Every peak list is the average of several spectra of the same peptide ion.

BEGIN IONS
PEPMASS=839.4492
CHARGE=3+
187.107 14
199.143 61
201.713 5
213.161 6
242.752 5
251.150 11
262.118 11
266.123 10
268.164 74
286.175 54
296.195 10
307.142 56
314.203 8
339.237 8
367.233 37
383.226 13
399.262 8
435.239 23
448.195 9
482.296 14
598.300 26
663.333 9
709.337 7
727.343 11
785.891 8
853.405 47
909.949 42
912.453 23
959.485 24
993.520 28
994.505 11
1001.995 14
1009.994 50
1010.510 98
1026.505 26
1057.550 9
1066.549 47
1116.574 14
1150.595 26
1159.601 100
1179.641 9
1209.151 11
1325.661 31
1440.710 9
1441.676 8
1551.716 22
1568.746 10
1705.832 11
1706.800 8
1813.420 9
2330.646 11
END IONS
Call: VVSVLTVLHQDWLNGKEYKC[Carbamidomethyl]K
Certainty: 0.99
Modifications: carbamidomethylation on C20 | Theoretical neutral mass: 2515.3257 Da | Matched intensity: 85% | Backbone bonds with an ion: 17 of 20
Identified fragments: 1159.601 y19++; 1010.510 y16++ isotope; 268.164 b3-H2O+; 199.143 b2+; 307.142 y2+; 286.175 b3+; 1009.994 y16++; 1066.549 y17++; 853.405 y13++; 909.949 y14++; 367.233 b4-H2O+; 1325.661 y10+; 598.300 y4+; 1150.595 y19-H2O++; 1026.505 y8+; 959.485 y15++; 912.453 y7+; 435.239 y3+; 1551.716 y12-NH3+; 187.107 VS internal; 251.150 LH internal; 727.343 y5+; 1705.832 y13+; 1209.151 y20++; 1568.746 y12+; 296.195 VLT-H2O internal; 266.123 HQ internal; 1440.710 y11+; 1057.550 y17-H2O++; 663.333 y10++; 399.262 VSVL internal; 314.203 VLT internal; 709.337 y5-H2O+; 213.161 VL internal

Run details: Fragmented by HCD.